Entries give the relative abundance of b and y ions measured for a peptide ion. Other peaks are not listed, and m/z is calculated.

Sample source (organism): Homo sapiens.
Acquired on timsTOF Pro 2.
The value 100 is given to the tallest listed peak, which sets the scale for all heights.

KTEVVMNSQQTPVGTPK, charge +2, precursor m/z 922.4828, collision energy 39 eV
230.150(100) (b2)
402.235(52) (y4)
458.261(98) (b4)
598.356(100) (y6)
688.370(70) (b6)
699.404(81) (y7)
955.521(97) (y9)
1145.562(70) (b10)
1156.596(100) (y11)
1287.636(63) (y12)

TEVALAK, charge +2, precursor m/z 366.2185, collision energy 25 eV
218.150(16) (y2)
231.098(13) (b2)
330.166(20) (b3)
331.234(22) (y3)
401.203(10) (b4)
402.271(35) (y4)
501.340(100) (y5)
585.324(11) (b6)
630.382(54) (y6)

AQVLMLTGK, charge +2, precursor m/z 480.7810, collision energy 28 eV
299.171(36) (b3)
305.182(60) (y3)
412.255(17) (b4)
418.266(41) (y4)
543.296(39) (b5)
549.307(40) (y5)
662.391(43) (y6)
761.459(100) (y7)
889.518(8) (y8)

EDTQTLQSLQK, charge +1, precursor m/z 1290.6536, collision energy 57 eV
346.124(90) (b3)
474.183(97) (b4)
475.287(100) (y4)
575.231(75) (b5)
603.346(91) (y5)
688.315(79) (b6)
716.430(64) (y6)
816.373(40) (b7)
817.478(35) (y7)
945.536(25) (y8)
1016.490(11) (b9)
1046.584(43) (y9)
1144.548(26) (b10)
1161.611(53) (y10)

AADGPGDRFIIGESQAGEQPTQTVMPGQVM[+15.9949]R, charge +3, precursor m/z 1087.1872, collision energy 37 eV
680.839(100) (y12(2+))
703.356(62) (y6)
793.384(12) (b16(2+))
834.396(23) (y7)
933.464(30) (y8)
950.445(27) (b19(2+))
1049.495(72) (b21(2+))
1073.996(12) (y20(2+))
1130.538(72) (y21(2+))
1187.080(56) (y22(2+))
1213.583(51) (b24(2+))
1279.103(69) (b25(2+))
1360.671(30) (y12)

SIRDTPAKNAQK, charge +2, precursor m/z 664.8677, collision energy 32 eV
460.251(96) (y4)
472.251(100) (b4)
573.299(50) (b5)
588.346(48) (y5)
741.389(81) (b7)
756.436(43) (y7)
869.484(50) (b8)
983.527(78) (b9)
1054.564(89) (b10)

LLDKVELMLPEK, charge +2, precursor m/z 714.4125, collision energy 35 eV
342.202(14) (b3)
373.208(100) (y3)
470.297(13) (b4)
486.292(26) (y4)
569.366(16) (b5)
617.333(20) (y5)
698.408(38) (b6)
730.417(20) (y6)
811.492(23) (b7)
859.459(12) (y7)
942.533(29) (b8)
958.528(6) (y8)
1055.617(20) (b9)
1086.623(22) (y9)
1201.650(5) (y10)
1281.712(16) (b11)

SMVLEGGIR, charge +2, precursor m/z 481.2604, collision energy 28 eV
318.148(83) (b3)
345.224(74) (y3)
402.246(54) (y4)
531.289(100) (y5)
644.373(77) (y6)
743.441(96) (y7)

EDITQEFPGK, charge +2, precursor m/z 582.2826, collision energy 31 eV
245.077(48) (b2)
301.187(37) (y3)
358.161(24) (b3)
448.255(58) (y4)
459.209(18) (b4)
577.298(36) (y5)
587.267(21) (b5)
705.357(61) (y6)
716.310(18) (b6)
806.404(100) (y7)
863.378(14) (b7)
919.488(25) (y8)
960.431(18) (b8)
1017.452(21) (b9)
1034.515(13) (y9)

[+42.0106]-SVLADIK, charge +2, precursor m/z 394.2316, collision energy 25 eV
229.118(9) (b2)
260.197(15) (y2)
342.202(11) (b3)
375.224(9) (y3)
413.239(10) (b4)
446.261(42) (y4)
559.345(100) (y5)

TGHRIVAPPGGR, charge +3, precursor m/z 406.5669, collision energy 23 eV
283.164(76) (b5(2+))
289.162(88) (y3)
386.215(65) (y4)
416.743(75) (b8(2+))
452.236(55) (b4)
483.267(86) (y5)
522.291(76) (b11(2+))
554.305(100) (y6)
565.320(84) (b5)
664.389(59) (b6)
735.426(58) (b7)